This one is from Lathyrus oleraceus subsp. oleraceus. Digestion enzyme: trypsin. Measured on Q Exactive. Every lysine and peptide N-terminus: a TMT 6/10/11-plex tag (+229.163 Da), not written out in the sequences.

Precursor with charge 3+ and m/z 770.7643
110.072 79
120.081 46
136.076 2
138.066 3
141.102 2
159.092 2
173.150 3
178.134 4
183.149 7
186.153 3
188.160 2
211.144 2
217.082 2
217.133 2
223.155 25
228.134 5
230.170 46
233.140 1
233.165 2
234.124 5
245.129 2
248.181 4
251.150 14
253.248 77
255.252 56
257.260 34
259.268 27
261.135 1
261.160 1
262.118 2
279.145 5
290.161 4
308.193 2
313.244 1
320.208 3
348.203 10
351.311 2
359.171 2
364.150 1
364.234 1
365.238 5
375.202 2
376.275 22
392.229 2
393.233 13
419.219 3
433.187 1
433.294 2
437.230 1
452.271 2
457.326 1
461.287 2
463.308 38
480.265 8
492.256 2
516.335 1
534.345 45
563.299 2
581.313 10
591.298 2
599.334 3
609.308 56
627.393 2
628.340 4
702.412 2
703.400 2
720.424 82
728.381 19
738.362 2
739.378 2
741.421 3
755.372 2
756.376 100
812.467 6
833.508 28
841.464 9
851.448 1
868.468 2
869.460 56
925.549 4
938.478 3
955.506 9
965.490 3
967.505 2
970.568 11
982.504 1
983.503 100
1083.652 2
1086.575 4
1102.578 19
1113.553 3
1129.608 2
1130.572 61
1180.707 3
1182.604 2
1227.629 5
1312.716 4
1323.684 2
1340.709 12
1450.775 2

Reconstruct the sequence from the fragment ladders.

Given a precursor m/z of 770.7643 and a charge of 3+, the neutral mass equals 2309.271 Da.

For the y series, read from the C-terminus and start from water plus a proton (19.018):
y1 376.275: +357.257 = K(+229.16)
y2 463.308: +87.033 = S
y3 534.345: +71.037 = A
y4 720.424: +186.079 = W
y5 833.508: +113.084 = L/I
y6 970.568: +137.060 = H
y7 1083.652: +113.084 = L/I
y8 1180.707: +97.055 = P
What remains between the final y ion and the whole peptide (MH+)? 1129.57 = residues not identified by this step

b ions read from the N-terminal end; the starting point is a proton (1.007):
b1 393.233: +392.226 = Y with the terminal +229.16
b2 480.265: +87.032 = S
b3 609.308: +129.043 = E
b4 756.376: +147.068 = F
b5 869.460: +113.084 = L/I
b6 983.503: +114.043 = N
b7 1130.572: +147.069 = F
b8 1227.629: +97.057 = P
b9 1340.709: +113.080 = L/I

The peptide in the match is YSEFINFPIHIWASK, at 2309.261 Da by calculation. The steps do not tell L from I, so the letters chosen there are not shown by the ladders.

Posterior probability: 99%
Labelled peaks: b6 (983.503) | b4 (756.376) | y4 (720.424) | imm(H) (110.072) | b7 (1130.572) | b5 (869.460) | b3 (609.308) | intact tag (230.170) | imm(F) (120.081) | y3 (534.345) | y2 (463.308) | y5 (833.508) | y2-H2O^2+ (223.155) | y1 (376.275) | a7 (1102.578) | a4 (728.381) | int(IH) (251.150) | b1 (393.233) | b9 (1340.709) | y6 (970.568) | a3 (581.313) | int(PIH) (348.203) | a5 (841.464) | a6 (955.506) | b2 (480.265) | int(PI-CO) (183.149) | b8 (1227.629) | a1 (365.238) | int(IN) (228.134) | int(NF-CO) (234.124) | a9 (1312.716) | b7-NH3 (1113.553) | y8 (1180.707) | b6-H2O (965.490) | b3-H2O (591.298) | b9-NH3 (1323.684) | y7 (1083.652) | imm(Y) (136.076) | int(PIHI) (461.287) | int(FP-CO) (217.133) | b4-H2O (738.362) | y4-H2O (702.412) | y4-NH3 (703.400) | int(NFP) (359.171) | imm(W) (159.092) | int(FP) (245.129) | int(NF) (262.118) | int(SE) (217.082) | a2 (452.271) | int(FIN) (375.202) | int(FI-CO) (233.165) | int(PI) (211.144) | int(SEF) (364.150) | int(HIW) (437.230) | int(FI) (261.160) | b5-H2O (851.448) | y3-H2O (516.335) | int(IHI) (364.234)